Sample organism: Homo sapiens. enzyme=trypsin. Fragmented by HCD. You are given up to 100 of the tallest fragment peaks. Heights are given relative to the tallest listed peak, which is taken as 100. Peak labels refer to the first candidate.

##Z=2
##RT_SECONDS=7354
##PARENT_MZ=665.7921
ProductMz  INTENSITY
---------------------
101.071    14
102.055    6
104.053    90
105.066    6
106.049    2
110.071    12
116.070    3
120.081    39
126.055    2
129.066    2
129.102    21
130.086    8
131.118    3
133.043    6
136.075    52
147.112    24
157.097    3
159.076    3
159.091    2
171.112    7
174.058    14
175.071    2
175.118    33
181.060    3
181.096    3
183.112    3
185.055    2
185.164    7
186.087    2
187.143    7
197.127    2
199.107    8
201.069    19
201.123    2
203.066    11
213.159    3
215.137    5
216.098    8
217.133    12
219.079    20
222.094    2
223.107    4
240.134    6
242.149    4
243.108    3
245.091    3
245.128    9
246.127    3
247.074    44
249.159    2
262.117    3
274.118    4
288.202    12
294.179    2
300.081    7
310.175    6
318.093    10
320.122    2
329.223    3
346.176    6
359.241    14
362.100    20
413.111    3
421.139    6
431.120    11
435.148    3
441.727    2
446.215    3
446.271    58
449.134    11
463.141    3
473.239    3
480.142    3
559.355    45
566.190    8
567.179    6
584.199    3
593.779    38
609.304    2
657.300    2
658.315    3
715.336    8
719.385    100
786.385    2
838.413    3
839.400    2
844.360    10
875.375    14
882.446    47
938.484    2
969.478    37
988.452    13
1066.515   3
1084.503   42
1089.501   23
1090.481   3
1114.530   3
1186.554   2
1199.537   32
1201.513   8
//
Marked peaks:
m/z 104.053: M immonium
m/z 133.043: C(cam) immonium
m/z 136.075: Y immonium
m/z 159.076: int SA
m/z 175.071: int DS-CO
m/z 175.118: y1
m/z 183.112: int LS-H2O
m/z 185.055: int DS-H2O
m/z 201.123: int LS
m/z 203.066: int DS
m/z 219.079: a2
m/z 247.074: b2
m/z 288.202: y2
m/z 300.081: int DDS-H2O
m/z 318.093: int DDS
m/z 359.241: y3
m/z 362.100: b3
m/z 421.139: a4
m/z 431.120: b4-H2O
m/z 441.727: y7(2+)
m/z 446.271: y4
m/z 449.134: b4
m/z 559.355: y5
m/z 719.385: y6
m/z 882.446: y7
m/z 969.478: y8
m/z 1084.503: y9
m/z 1199.537: y10
Candidate: MDDSYC(cam)LSALR
Confidence in the match: 0.99
Next best: nothing close
Modifications: carbamidomethylation on C6
Formula: C54H87N15O20S2
From protein: Genetic suppressor element 1 (GSE1, Q14687)
Neutral mass: 1329.570 Da
Order not shown by the fragments: none